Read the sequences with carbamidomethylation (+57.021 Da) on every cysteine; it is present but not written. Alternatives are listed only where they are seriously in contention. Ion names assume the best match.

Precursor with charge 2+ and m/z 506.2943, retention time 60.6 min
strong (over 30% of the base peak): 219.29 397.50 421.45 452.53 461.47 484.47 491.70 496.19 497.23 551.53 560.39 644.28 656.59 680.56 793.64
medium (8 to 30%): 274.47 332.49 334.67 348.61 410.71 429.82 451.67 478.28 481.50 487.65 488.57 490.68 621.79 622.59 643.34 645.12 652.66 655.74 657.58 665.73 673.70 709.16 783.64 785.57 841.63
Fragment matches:
mz,ion
452.53,y4
551.53,y5 +V
680.56,y6 +E
793.64,y7 +L
397.50,y7++
219.29,b2 +FA
332.49,b3 +L
461.47,b4 +E
560.39,b5 +V
Best match: FALEVPGLR[Label:13C(6)15N(4)]
Confidence: high
Molecular formula: C41[13C]6H76N8[15N]4O12; Calculated mass: 1010.5788 Da; Intensity explained: 40%; Backbone bonds with an ion: 4 of 8; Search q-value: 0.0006; Protein's organism: Homo sapiens

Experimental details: Source organism: Homo sapiens. Experimental condition: strain: HCT116; material: cells; treatment: anti-FLAG immunoprecipitation (iChIP of p16INK4A locus). The digest was prepared with trypsin. Tandem mass spectra were obtained on LTQ Orbitrap Velos by means of CID fragmentation. The fragment scans are low resolution (about ±0.5 m/z).